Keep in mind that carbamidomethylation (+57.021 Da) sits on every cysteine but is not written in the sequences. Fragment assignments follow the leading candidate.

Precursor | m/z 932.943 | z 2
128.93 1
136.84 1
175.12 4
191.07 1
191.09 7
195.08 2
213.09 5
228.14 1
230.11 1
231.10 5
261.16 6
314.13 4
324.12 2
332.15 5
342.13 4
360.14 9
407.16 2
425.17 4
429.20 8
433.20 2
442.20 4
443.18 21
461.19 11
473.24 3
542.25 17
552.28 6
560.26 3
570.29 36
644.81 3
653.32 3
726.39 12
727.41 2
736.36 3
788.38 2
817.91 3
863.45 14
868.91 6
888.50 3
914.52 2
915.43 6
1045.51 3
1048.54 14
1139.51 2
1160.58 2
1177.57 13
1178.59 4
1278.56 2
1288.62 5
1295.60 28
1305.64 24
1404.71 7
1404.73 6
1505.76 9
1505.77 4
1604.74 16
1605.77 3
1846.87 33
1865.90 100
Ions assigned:
y3 261.16
y5 473.24
y6 570.29
y7 726.39
y8 863.45
y10 1048.54
y11 1177.57
y12 1305.64
y12^2+ 653.32
y13 1404.71
y14 1505.76
y15^2+ 817.91
b2 231.10
b3 360.14
b4 461.19
b5 560.26
b10 1139.51
b11 1295.60
b14 1604.74
y6-H2O 552.28
y12-NH3 1288.62
y12-NH3^2+ 644.81
b2-H2O 213.09
b3-H2O 342.13
b4-H2O 443.18
b5-H2O 542.25
b13-H2O^2+ 736.36
a3 332.15
a4 433.20
internal-VQ 228.14
Plausible peptides:
1) (+42.01)-STETVQENAHRPPDGGK 99%
PTMs: acetylation on the N-terminus; Elemental formula: C76H121N25O30; Calculated mass: 1863.8711 Da; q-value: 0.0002; Protein: D-serine/D-alanine/glycine transporter (cycA1, A0ABY3YZJ8); Residues: 2-18; Observed mass: 1863.871 Da

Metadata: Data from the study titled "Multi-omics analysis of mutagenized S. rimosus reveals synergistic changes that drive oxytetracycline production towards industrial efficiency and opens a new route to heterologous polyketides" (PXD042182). organism=Streptomyces rimosus subsp. rimosus. The sample: material: cells. Proteins were proteolysed with trypsin. Instrument: Q Exactive HF. Fragment m/z values are singly charged equivalents where a charge could be assigned, and as recorded otherwise.